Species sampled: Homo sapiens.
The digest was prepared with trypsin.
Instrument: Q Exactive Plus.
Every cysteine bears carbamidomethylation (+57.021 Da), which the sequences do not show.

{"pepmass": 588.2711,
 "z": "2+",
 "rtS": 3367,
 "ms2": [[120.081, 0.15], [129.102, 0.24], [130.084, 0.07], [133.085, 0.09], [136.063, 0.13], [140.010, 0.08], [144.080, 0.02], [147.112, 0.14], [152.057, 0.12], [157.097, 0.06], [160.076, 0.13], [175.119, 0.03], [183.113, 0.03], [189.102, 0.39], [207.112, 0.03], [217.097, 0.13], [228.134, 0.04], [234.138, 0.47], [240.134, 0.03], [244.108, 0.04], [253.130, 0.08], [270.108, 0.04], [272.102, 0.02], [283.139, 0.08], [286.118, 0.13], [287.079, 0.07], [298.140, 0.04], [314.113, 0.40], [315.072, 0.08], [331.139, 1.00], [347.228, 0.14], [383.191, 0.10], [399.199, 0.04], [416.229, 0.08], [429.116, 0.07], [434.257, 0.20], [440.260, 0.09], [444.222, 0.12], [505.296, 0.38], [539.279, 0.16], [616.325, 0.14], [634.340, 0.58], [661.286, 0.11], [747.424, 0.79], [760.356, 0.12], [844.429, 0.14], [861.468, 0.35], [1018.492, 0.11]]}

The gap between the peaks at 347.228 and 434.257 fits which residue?
The distance between the peaks is 87.029, which fits the residue mass of serine (S), 87.032.

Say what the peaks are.
y1 (147.112) | y3 (347.228) | y4 (434.257) | y5 (505.296) | y6 (634.340) | y7 (747.424) | y8 (861.468) | b2 (315.072) | b3 (429.116) | y1-18 (129.102) | y1-17 (130.084) | y6-18 (616.325) | b2-98 (217.097) | b3-98 (331.139) | b4-98 (444.222) | a1 (140.010) | a2 (287.079) | precursor-98^2 (539.279) | NL internal (228.134) | imm(F) (120.081)

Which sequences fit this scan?
S[Phospho]FNLEASLSK
How sure: 0.99

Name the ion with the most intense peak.
The ion b3-98 accounts for m/z 331.139: the first 3 residues (SFN), charge 1+ after loss of phosphoric acid.

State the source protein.
Vacuolar protein sorting-associated protein 8 homolog (VPS8, Q8N3P4), residues 26 to 35.

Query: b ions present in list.
b2 and b3.